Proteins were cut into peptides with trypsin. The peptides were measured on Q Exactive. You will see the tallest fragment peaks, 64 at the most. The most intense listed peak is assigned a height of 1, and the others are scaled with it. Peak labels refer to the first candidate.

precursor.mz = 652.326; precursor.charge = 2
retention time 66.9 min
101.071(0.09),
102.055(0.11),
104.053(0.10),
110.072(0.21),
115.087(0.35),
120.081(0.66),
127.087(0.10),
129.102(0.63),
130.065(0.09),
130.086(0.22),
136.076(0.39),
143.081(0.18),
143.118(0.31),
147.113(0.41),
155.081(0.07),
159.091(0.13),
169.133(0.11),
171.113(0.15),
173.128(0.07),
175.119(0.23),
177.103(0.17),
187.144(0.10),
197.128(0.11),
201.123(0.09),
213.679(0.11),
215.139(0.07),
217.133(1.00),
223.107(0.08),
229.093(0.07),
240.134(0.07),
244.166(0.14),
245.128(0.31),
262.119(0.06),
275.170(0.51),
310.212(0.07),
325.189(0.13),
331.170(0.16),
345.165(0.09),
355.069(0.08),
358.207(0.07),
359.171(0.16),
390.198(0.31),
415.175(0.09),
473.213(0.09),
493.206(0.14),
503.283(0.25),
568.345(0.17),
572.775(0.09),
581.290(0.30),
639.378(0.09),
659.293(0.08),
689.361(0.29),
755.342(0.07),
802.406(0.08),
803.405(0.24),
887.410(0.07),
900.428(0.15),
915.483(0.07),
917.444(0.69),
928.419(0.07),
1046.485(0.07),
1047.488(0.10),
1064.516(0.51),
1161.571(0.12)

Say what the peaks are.
mz,ion
115.087,a2
120.081,imm. F
129.102,y1-H2O
130.086,y1-NH3
143.081,b2
147.113,y1
159.091,imm. W
201.123,y2-NH3
217.133,internal-PF-CO
229.093,internal-NN
240.134,b3
245.128,internal-PF
262.119,internal-FN
275.170,y3
359.171,internal-PFN
390.198,y4
415.175,internal-NNW
473.213,internal-PFNN
503.283,y5
572.775,y10-NH3^2
581.290,y10^2
659.293,internal-PFNNW
689.361,y6
803.405,y7
900.428,y8-NH3
917.444,y8
1047.488,y9-NH3
1064.516,y9
1161.571,y10

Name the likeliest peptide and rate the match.
AAPFNNWLDGAK 99%

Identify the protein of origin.
F-actin cross-linking protein (DPMN_090261, A0A9D4KXE1), residues 517 to 528.

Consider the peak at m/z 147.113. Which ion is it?
m/z 147.113, ion y1, the last residue (K), charge 1+.

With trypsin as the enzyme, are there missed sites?
Missed cleavages: none.